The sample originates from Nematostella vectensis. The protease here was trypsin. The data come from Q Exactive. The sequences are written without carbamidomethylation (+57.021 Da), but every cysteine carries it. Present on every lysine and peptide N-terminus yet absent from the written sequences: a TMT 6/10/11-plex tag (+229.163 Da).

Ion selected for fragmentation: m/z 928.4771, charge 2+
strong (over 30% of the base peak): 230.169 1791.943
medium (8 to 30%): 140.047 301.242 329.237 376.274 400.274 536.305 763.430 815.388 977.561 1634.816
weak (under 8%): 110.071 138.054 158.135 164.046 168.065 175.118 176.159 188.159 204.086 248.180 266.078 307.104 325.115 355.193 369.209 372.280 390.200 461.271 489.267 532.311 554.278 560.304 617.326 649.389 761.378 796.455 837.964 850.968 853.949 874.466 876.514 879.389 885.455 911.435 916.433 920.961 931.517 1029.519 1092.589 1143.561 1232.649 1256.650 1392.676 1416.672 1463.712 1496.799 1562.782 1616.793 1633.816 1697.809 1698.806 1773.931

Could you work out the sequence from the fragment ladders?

Precursor m/z 928.4771 at 2+ works out to 1854.940 Da neutral mass.

With water plus a proton (19.018) as the starting point, the y ladder from the C-terminus reads:
y1 376.274: +357.256 = K(+229.16)
y2 536.305: +160.031 = C(+57.02)
y3 649.389: +113.084 = L/I
y4 763.430: +114.041 = N
y5 876.514: +113.084 = L/I
y6 977.561: +101.047 = T
y7 1092.589: +115.028 = D
From the last y ion up to MH+: 763.36 = a gap, not read here

The b ladder begins at 1.007 (a proton) and is read from the N-terminus:
b1 329.237: +328.230 = V with the terminal +229.16
b2 400.274: +71.037 = A
b3 560.304: +160.030 = C(+57.02)
b4 617.326: +57.022 = G
b6 879.389: +262.063 = possibly D + M(+15.99), or M + M (order not shown)

Between the cleavages of b 617.326 and y 1092.589, by the precursor mass: 147.04 = M(+15.99)

So the match is VACGM(ox)DTINLCK, and its mass works out to 1854.941 Da. The mass differences alone cannot distinguish L from I.

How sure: 99%
Fragment assignments:
* 376.274 = y1
* 536.305 = y2
* 649.389 = y3
* 763.430 = y4
* 876.514 = y5
* 977.561 = y6
* 1092.589 = y7
* 329.237 = b1
* 400.274 = b2
* 560.304 = b3
* 617.326 = b4
* 879.389 = b6
* 1232.649 = y9-CH4SO
* 1392.676 = y10-CH4SO
* 1463.712 = y11-CH4SO
* 815.388 = b6-CH4SO
* 916.433 = b7-CH4SO
* 1029.519 = b8-CH4SO
* 1143.561 = b9-CH4SO
* 1256.650 = b10-CH4SO
* 1416.672 = b11-CH4SO
* 301.242 = a1
* 372.280 = a2
* 532.311 = a3
* 230.169 = intact tag